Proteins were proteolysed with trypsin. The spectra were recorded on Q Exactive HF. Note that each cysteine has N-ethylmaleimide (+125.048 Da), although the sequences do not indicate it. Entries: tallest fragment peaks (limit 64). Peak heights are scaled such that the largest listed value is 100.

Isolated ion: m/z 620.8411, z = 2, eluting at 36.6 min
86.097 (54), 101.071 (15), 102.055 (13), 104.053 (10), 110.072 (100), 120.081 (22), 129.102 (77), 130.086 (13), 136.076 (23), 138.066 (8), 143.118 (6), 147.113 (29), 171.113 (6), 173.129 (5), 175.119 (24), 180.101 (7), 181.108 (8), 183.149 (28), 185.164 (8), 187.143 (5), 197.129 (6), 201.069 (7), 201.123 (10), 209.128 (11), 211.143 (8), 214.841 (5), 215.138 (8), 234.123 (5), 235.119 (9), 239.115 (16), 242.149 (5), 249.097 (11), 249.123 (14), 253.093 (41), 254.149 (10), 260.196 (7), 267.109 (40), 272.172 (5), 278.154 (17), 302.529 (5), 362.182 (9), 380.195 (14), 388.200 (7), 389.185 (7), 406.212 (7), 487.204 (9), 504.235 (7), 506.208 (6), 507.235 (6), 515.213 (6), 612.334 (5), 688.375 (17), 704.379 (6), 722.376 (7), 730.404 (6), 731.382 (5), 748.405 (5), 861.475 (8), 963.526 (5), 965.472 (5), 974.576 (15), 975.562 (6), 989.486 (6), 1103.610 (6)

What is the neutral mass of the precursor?
1239.668 Da, which is the difference m/z − 1.00728 multiplied by 2.

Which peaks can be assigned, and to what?
y1 = 147.113 | y2 = 278.154 | y3 = 406.212 | y6 = 748.405 | y7 = 861.475 | y8 = 974.576 | y9 = 1103.610 | b2 = 267.109 | b3 = 380.195 | b6 = 722.376 | b8 = 963.526 | y1-H2O = 129.102 | y1-NH3 = 130.086 | y3-H2O = 388.200 | y3-NH3 = 389.185 | y6-H2O = 730.404 | y6-NH3 = 731.382 | b2-H2O = 249.097 | b3-H2O = 362.182 | b6-H2O = 704.379 | a2 = 239.115 | precursor-NH3^2 = 612.334 | int. TL-CO = 187.143 | int. TL-H2O = 197.129 | int. TL = 215.138 | int. IQ = 242.149 | imm L/I = 86.097 | imm Q = 101.071 | imm E = 102.055 | imm M = 104.053 | imm H = 110.072

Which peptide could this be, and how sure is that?
HEIIQTLQMK
Certainty: very high